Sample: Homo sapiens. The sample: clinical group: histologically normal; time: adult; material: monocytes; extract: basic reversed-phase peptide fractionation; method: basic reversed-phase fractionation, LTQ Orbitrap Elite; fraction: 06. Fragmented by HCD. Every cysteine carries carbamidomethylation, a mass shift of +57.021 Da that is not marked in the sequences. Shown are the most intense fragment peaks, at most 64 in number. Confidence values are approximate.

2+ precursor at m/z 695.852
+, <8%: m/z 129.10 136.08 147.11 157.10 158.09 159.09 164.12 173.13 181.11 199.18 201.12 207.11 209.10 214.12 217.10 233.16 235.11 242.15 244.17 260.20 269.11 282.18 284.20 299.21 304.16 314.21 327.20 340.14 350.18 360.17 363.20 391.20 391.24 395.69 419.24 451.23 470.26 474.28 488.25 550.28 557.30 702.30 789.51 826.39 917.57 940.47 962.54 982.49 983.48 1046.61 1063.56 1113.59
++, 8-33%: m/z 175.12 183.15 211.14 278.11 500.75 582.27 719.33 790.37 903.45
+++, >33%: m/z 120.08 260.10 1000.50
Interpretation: [+43.0058]-SFLPLAHMFER
Conf.: 0.99
Modified residues: carbamylation on the N-terminus | Elemental formula: C64H95N17O16S
Fragment ions: 120.08 (imm. F) | 158.09 (y(1)-NH3+) | 175.12 (y(1)+) | 181.11 (int. AH-CO) | 183.15 (int. LP-CO) | 209.10 (int. AH) | 211.14 (int. LP) | 260.10 (b(2)-H2O+) | 269.11 (int. HM) | 278.11 (b(2)+) | 282.18 (int. PLA) | 304.16 (y(2)+) | 340.14 (int. AHM) | 360.17 (y(5)++) | 363.20 (a(3)+) | 391.20 (b(3)+) | 395.69 (y(6)++) | 419.24 (int. PLAH) | 451.23 (y(3)+) | 488.25 (b(4)+) | 500.75 (y(8)++) | 550.28 (int. PLAHM) | 557.30 (y(9)++) | 582.27 (y(4)+) | 702.30 (y(5)-NH3+) | 719.33 (y(5)+) | 790.37 (y(6)+) | 903.45 (y(7)+) | 940.47 (b(8)+) | 982.49 (y(8)-H2O+) | 983.48 (y(8)-NH3+) | 1000.50 (y(8)+) | 1113.59 (y(9)+)